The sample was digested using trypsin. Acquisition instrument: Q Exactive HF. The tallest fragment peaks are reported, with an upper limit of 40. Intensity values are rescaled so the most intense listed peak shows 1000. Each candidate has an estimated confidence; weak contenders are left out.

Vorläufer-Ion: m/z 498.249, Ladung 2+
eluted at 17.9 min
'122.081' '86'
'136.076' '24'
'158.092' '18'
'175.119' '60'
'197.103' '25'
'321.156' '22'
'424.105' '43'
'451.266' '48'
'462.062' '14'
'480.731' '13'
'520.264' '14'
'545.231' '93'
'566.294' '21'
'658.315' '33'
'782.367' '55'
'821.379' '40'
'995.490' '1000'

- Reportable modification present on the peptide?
  Nope.

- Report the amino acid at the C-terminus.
  Arginine (R)

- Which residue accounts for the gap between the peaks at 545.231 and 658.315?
  The gap is 113.084, which matches leucine or isoleucine (L/I), residue mass 113.084.

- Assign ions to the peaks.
  995.490 precursor
545.231 b5
175.119 y1
782.367 y6
451.266 y3
821.379 b7
658.315 b6
197.103 b2-NH3
136.076 imm(Y)
321.156 y2-NH3
566.294 y4
158.092 y1-NH3

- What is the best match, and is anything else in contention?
  GRSEDIYR 99%

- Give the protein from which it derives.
  UDP-glucose:glycoprotein glucosyltransferase 1 (UGGT1, Q9NYU2), residues 1170 to 1177.

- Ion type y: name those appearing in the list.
  y1, y3, y4 and y6.

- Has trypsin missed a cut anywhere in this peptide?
  1 altogether: after R2.